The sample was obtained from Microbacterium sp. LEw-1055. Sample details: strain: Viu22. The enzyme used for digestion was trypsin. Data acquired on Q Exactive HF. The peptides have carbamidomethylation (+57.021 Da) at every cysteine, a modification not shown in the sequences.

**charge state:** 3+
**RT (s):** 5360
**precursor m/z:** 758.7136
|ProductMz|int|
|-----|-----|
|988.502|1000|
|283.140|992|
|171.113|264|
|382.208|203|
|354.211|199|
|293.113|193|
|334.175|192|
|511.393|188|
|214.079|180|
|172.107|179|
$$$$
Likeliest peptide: AVYEPGQVVEVDPTSMHLFR
Assignment confidence: low, 60%
Not ruled out: none of these (low, 40%)
Observed mass: 2273.119 Da
Fragment matches: b2 = 171.11; internal PGQ = 283.14; internal YE = 293.11; b3 = 334.18; internal PGQV = 382.21; y8 = 988.50